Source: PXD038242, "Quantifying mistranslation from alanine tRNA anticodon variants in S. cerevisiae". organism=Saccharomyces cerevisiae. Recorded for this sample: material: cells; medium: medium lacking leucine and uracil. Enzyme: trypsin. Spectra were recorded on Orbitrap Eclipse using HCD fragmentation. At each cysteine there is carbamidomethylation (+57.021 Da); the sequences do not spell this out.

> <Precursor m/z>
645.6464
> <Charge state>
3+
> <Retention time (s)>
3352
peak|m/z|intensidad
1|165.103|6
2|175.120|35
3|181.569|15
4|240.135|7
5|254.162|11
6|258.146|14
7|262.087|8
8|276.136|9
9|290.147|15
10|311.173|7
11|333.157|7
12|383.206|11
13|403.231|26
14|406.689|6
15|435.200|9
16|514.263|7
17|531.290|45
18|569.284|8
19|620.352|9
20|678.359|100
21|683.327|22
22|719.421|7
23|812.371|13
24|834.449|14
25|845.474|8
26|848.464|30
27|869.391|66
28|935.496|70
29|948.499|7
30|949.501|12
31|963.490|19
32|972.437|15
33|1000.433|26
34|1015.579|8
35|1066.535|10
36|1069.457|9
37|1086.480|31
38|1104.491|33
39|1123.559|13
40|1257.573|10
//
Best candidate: RPEWNEGMSK(ac)FQLDR [confident]
Modifications: acetylation on K10
Elemental formula: C84H127N25O26S
Precursor mass error: +3.6 ppm
Intensity explained: 75%
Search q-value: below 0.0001
Observed mass: 1933.917 Da
Stretches of unproven order: R1-P2
Annotation:
m/z 175.120: y1
m/z 240.135: internal SK(ac)-18
m/z 254.162: b2
m/z 258.146: internal SK(ac)
m/z 276.136: internal FQ
m/z 290.147: y2
m/z 383.206: b3
m/z 403.231: y3
m/z 406.689: b6^2
m/z 435.200: b7^2
m/z 514.263: y4-17
m/z 531.290: y4
m/z 569.284: b4
m/z 678.359: y5
m/z 683.327: b5
m/z 812.371: b6
m/z 848.464: y6
m/z 869.391: b7
m/z 935.496: y7
m/z 972.437: a8
m/z 1000.433: b8
m/z 1066.535: y8
m/z 1069.457: b9-18
m/z 1123.559: y9
m/z 1257.573: b10